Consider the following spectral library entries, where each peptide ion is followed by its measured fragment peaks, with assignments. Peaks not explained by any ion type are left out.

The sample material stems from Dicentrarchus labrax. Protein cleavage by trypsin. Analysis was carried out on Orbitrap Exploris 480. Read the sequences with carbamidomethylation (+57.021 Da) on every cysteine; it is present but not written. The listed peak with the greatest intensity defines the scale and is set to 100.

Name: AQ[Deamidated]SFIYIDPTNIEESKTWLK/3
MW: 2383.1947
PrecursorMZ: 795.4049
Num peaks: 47
120.081 50 immonium F
129.102 28 y(1)-H2O
130.087 11 y(1)-NH3
136.076 52 immonium Y
147.113 25 y(1)
159.092 7 immonium W
173.092 42 a(2)
183.077 9 b(2)-H2O
201.087 54 b(2)
207.113 30 internal-SF-CO
216.097 7 internal-TN
233.165 14 internal-FI-CO
235.108 31 internal-SF
249.160 51 internal-IY-CO
260.197 15 y(2)
261.161 10 internal-FI
270.108 32 b(3)-H2O
277.155 31 internal-IY
288.118 33 b(3)
313.151 11 internal-PTN
330.183 7 internal-SFI-H2O
348.193 28 internal-SFI
392.185 19 internal-YID
407.193 11 a(4)
417.176 28 b(4)-H2O
435.187 13 b(4)
446.276 8 y(3)
511.257 9 internal-SFIY
624.341 7 y(10)++
714.377 9 y(12)-H2O++
714.876 13 y(12)-NH3++
723.386 100 y(12)++
762.457 12 y(6)
772.387 10 y(13)-NH3++
780.900 40 y(13)++
837.443 16 y(14)++
891.497 16 y(7)
918.975 26 y(15)++
975.511 11 y(16)++
1020.538 43 y(8)
1133.617 14 y(9)
1247.666 17 y(10)
1348.708 10 y(11)
1428.746 8 y(12)-NH3
1445.765 51 y(12)
1560.795 29 y(13)
1673.878 10 y(14)
Probability: 0.95

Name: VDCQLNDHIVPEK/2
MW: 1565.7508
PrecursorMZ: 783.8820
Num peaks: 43
129.102 12 y(1)-H2O
130.086 8 y(1)-NH3
133.043 12 immonium C(cam)
147.113 21 y(1)
187.107 4 a(2)
199.108 8 internal-PE-CO
215.103 7 b(2)
227.103 19 internal-PE
258.145 5 y(2)-H2O
276.066 4 internal-DC
276.156 9 y(2)
289.096 9 internal-CQ
350.218 3 internal-HIV
355.198 5 y(3)-H2O
373.208 100 y(3)
375.133 9 b(3)
404.123 5 internal-DCQ
465.248 2 internal-DHIV
472.277 16 y(4)
480.220 6 internal-LNDH
503.192 4 b(4)
585.363 3 y(5)
616.280 3 b(5)
676.835 6 y(11)++
722.421 5 y(6)
734.354 4 y(12)++
837.454 4 y(7)
845.349 3 b(7)
951.490 13 y(8)
954.405 6 a(8)
965.382 4 b(8)-NH3
982.405 21 b(8)
1064.574 12 y(9)
1067.495 7 a(9)
1078.462 5 b(9)-NH3
1095.488 30 b(9)
1166.564 4 a(10)
1175.601 4 y(10)-NH3
1177.533 4 b(10)-NH3
1192.635 4 y(10)
1194.558 33 b(10)
1352.674 3 y(11)
1420.662 3 b(12)
Probability: 0.99

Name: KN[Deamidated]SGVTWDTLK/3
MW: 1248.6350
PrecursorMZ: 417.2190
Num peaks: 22
129.102 100 y(1)-H2O
130.086 37 y(1)-NH3
147.113 65 y(1)
159.092 81 immonium W
226.119 9 b(2)-H2O
244.130 13 b(2)
260.197 18 y(2)
323.165 20 y(5)-NH3++
331.159 12 b(3)
359.154 14 internal-N[Deamidated]SGV
370.173 13 b(4)-H2O
382.206 11 y(6)++
388.183 40 b(4)
403.160 19 internal-TWD
458.264 9 y(4)-H2O
459.256 17 a(5)
476.272 65 y(4)
487.251 58 b(5)
570.289 9 b(6)-H2O
588.297 18 b(6)
662.352 64 y(5)
763.397 28 y(6)
Probability: 0.98

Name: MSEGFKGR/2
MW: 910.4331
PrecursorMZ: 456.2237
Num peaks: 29
120.081 5 immonium F
175.119 14 y(1)
189.087 9 internal-SE-CO
191.085 36 a(2)
199.072 4 internal-SE-H2O
201.069 12 b(2)-H2O
217.082 8 internal-SE
219.079 20 b(2)
232.140 17 y(2)
254.155 2 y(4)++
274.103 6 internal-SEG
276.170 2 internal-FK
282.666 14 y(5)++
330.112 10 b(3)-H2O
338.182 27 y(6)-H2O++
343.210 2 y(3)-NH3
347.187 15 y(6)++
360.236 18 y(3)
381.696 5 y(7)-H2O++
390.704 63 y(7)++
447.218 6 precursor-H2O++
507.304 12 y(4)
547.300 5 y(5)-NH3
564.326 73 y(5)
675.359 8 y(6)-H2O
693.368 57 y(6)
762.389 7 y(7)-H2O
763.378 7 y(7)-NH3
780.400 100 y(7)
Probability: 0.99

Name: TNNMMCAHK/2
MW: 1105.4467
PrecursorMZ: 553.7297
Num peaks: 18
129.102 50 y(1)-H2O
130.086 24 y(1)-NH3
133.042 13 immonium C(cam)
147.113 39 y(1)
188.102 15 a(2)
198.087 17 b(2)-H2O
199.071 22 b(2)-NH3
216.098 100 b(2)
284.169 55 y(2)
313.114 20 b(3)-NH3
330.145 50 b(3)
355.209 20 y(3)
515.240 39 y(4)
646.278 77 y(5)
777.319 52 y(6)
874.335 14 y(7)-NH3
891.365 71 y(7)
1005.395 13 y(8)
Probability: 0.99